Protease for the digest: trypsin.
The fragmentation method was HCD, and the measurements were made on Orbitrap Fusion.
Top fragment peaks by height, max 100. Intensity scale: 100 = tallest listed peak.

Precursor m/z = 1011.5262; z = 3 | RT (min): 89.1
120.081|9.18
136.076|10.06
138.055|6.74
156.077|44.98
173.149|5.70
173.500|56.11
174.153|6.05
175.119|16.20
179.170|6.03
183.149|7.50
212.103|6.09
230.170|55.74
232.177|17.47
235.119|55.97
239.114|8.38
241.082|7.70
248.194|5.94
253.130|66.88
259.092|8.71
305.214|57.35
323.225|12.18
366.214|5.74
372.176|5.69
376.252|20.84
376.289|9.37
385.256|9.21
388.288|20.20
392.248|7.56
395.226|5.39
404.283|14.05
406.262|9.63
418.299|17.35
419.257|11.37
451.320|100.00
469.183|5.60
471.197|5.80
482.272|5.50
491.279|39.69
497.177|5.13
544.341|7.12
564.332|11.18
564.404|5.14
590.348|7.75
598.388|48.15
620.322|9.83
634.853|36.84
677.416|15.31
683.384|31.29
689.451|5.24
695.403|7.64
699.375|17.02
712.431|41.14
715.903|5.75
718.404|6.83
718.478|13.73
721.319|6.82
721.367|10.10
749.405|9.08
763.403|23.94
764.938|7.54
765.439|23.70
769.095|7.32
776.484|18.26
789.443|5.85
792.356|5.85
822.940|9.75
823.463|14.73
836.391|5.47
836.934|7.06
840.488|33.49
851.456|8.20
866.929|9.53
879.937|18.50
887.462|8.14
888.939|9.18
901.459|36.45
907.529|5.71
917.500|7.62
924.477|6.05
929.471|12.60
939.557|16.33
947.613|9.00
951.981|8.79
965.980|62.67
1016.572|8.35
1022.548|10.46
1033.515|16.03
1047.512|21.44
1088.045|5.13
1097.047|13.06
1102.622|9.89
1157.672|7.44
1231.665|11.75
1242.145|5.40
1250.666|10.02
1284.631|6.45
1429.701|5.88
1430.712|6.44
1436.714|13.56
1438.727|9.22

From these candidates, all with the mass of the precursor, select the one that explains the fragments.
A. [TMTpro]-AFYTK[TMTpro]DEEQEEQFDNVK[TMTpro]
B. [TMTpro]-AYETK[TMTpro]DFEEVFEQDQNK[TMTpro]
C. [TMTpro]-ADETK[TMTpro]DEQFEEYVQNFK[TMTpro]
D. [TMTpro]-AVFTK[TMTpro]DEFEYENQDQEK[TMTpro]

Select C ([TMTpro]-ADETK[TMTpro]DEQFEEYVQNFK[TMTpro]). Matches among the b and y ions: 2 for A, 2 for B, 19 for C and 3 for D.

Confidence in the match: 99%
Assignments: 451.320 -> y1, 598.388 -> y2, 712.431 -> y3, 840.488 -> y4, 939.557 -> y5, 1102.622 -> y6, 1231.665 -> y7, 376.252 -> b1, 491.279 -> b2, 620.322 -> b3, 721.367 -> b4, 634.853 -> b6²⁺, 699.375 -> b7²⁺, 763.403 -> b8²⁺, 836.934 -> b9²⁺, 901.459 -> b10²⁺, 965.980 -> b11²⁺, 1047.512 -> b12²⁺, 1097.047 -> b13²⁺, 695.403 -> y3-NH3, 823.463 -> y4-NH3, 1088.045 -> b13-H2O²⁺, 120.081 -> imm(F), 136.076 -> imm(Y), 305.214 -> whole tag